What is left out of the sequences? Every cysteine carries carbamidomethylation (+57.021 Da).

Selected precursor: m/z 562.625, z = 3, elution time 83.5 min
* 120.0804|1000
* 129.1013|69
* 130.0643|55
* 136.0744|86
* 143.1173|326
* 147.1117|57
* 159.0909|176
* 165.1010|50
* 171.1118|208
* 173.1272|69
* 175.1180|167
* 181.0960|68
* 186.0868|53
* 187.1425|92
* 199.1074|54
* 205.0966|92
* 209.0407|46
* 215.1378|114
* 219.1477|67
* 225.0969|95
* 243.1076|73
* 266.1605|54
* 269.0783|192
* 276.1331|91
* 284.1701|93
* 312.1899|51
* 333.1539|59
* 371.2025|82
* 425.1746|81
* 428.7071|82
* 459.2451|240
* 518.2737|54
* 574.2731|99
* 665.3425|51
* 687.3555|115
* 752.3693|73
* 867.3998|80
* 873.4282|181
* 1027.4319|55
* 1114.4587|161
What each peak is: [(175.1180, "y1"), (459.2451, "y3"), (574.2731, "y4"), (687.3555, "y5"), (873.4282, "y6"), (199.1074, "b2"), (312.1899, "b3"), (428.7071, "y6-NH3^2"), (181.0960, "b2-H2O"), (171.1118, "a2"), (187.1425, "int TL-CO"), (215.1378, "int TL"), (120.0804, "imm F"), (159.0909, "imm W")]
Match: PTLVDTSVWIDHFR - 99%
Modified residues: none
Monoisotopic mass: 1684.8573 Da
Matched intensity: 54%
Backbone bonds with an ion: 7 of 13
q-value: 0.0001
Taxon: Nitrospira moscoviensis
Stretches of unproven order: P1-T2, V4-V8, H12-F13
Probably co-isolated: FQGANAEVFGISCDSFFSHK [z=4] - y1 147.1117, b2 276.1331, y2 284.1701, b3 333.1539, y3 371.2025, y4 518.2737, y5 665.3425, y6 752.3693, y7 867.3998, y8 1027.4319, y9 1114.4587

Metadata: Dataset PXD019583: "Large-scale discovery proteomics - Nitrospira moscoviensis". This one is from Nitrospira moscoviensis. Recorded for this sample: run type: fraction series; strain: M-1; genome: NZ_CP011801.1; material: cells; medium: NOB mineral salts medium with nitrite; setting: membrane bioreactor, steady state; extract: soluble protein fraction, high pH reversed-phase fractionated; fraction: high pH fraction 7. The digestion used trypsin. The instrument used was Q Exactive.